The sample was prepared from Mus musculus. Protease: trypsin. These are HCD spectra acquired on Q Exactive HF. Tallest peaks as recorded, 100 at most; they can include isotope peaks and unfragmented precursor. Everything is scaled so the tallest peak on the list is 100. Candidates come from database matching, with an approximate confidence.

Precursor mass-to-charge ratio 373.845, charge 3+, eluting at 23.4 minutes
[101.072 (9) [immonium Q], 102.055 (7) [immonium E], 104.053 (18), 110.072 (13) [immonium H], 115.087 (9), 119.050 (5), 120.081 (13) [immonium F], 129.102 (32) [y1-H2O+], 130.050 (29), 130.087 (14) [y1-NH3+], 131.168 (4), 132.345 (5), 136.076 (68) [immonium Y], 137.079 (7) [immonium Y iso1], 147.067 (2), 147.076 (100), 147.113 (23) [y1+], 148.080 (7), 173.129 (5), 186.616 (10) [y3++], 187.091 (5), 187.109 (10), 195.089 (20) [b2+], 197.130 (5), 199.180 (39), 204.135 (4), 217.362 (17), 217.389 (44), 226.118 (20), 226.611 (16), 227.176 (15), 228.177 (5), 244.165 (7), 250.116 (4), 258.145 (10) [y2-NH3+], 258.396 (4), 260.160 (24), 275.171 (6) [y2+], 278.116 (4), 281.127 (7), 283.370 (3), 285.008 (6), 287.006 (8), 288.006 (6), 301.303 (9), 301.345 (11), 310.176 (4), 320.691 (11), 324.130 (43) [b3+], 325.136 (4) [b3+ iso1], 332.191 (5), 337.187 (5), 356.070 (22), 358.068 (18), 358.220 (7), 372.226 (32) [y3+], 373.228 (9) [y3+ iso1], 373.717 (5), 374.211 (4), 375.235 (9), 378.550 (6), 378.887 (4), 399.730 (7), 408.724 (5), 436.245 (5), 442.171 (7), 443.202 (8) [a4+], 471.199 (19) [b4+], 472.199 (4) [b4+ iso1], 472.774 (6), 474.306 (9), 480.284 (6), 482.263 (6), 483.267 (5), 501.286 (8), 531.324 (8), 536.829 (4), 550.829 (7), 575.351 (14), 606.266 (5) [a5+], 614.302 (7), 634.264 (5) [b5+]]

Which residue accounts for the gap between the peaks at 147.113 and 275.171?
The gap amounts to 128.058; the matching residue is glutamine (Q) at residue mass 128.059.

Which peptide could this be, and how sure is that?
GHEFYNPQK
Confidence: almost certain
Next best: none

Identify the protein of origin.
mRNA export factor (Rae1, Q8C570), residues 341 to 349.

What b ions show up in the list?
b2, b3, b4 and b5.